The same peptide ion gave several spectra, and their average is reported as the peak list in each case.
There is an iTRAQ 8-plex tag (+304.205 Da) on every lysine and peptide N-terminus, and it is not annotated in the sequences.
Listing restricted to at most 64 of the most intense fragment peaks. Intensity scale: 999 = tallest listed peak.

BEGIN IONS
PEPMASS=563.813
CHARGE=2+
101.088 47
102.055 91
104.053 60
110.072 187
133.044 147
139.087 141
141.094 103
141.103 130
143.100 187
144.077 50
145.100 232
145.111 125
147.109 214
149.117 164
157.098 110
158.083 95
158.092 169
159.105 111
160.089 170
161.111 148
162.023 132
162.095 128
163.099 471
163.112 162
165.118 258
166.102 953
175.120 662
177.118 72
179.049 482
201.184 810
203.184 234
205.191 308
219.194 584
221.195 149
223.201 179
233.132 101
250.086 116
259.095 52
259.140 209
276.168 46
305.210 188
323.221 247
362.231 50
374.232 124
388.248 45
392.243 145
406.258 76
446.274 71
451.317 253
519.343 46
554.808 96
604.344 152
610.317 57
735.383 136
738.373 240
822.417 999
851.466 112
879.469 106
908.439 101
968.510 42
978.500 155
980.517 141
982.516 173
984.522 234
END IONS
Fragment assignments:
175.120,y1 +R
276.168,y2 +T
446.274,y4 +GL
604.344,y6 +SA
735.383,y7 +M
392.243,b1 +S
610.317,b3 +MS
738.373,b5 +AG
851.466,b6 +L
158.092,y1-NH3
259.140,y2-NH3
554.808,precursor-H2O++
104.053,Imm-M
305.210,whole tag
Best hit: SMSAGLTR (confidence 99%)
Molecular formula: C39[13C]7H83N14[15N]O15S | Monoisotopic mass: 1125.6119 Da | From protein: AMP nucleosidase (amn, P0AE12) | Residues: 137-144

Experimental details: Sample: Escherichia coli. Fragment ions were generated by HCD.